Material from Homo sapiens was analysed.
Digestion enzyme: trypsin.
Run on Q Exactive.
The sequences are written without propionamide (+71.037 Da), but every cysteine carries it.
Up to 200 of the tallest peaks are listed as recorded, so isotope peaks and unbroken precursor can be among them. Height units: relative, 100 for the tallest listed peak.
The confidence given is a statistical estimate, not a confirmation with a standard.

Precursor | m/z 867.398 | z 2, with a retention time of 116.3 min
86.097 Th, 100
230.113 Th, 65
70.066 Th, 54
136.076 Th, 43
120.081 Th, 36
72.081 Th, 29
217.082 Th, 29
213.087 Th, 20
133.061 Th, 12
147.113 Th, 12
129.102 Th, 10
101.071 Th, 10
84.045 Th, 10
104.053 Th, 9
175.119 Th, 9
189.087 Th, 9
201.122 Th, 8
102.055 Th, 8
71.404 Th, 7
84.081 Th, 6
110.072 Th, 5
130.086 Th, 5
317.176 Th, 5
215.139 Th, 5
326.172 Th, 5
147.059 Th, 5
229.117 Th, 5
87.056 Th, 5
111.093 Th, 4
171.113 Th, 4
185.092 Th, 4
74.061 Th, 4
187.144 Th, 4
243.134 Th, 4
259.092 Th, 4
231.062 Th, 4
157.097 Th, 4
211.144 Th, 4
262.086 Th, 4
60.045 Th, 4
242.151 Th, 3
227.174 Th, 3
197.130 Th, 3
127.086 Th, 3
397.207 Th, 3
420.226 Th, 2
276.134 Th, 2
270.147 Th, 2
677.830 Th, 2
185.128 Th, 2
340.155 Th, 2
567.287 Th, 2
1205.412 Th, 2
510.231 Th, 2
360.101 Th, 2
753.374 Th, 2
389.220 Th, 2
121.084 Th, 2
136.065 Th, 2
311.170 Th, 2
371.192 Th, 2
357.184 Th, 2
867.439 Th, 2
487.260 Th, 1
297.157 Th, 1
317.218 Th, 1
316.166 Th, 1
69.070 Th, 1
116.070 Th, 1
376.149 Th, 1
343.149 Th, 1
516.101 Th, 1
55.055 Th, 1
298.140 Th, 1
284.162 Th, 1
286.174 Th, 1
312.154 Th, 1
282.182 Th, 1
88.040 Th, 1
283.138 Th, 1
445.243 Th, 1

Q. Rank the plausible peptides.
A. SEYPDLFEWFCVK, 90%

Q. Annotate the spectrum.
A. a1 at 60.045 | imm. P at 70.066 | imm. V at 72.081 | imm. E-H2O at 84.045 | imm. K-NH3 at 84.081 | imm. L/I at 86.097 | imm. D at 88.040 | imm. E at 102.055 | imm. F at 120.081 | imm. F iso1 at 121.084 | y1-H2O at 129.102 | y1-NH3 at 130.086 | imm. Y at 136.076 | y1 at 147.113 | int. PD-CO at 185.092 | a2 at 189.087 | int. DL-CO at 201.122 | int. PD at 213.087 | b2 at 217.082 | int. DL at 229.117 | int. PDL at 326.172 | int. YPD at 376.149 | y3 at 420.226 | y10++ at 677.830 | y5 at 753.374

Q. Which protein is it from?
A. Protein disulfide isomerase CRELD2 (CRELD2, Q6UXH1), residues 110 to 122.

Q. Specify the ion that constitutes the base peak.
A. At m/z 86.097: imm. L/I, corresponding to the immonium ion of leucine or isoleucine.

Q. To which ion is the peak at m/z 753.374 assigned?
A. The ion observed at m/z 753.374 is y5. It represents the last 5 residues (WFCVK), charge 1+.

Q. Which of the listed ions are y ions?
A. y1, y3, y5 and y10.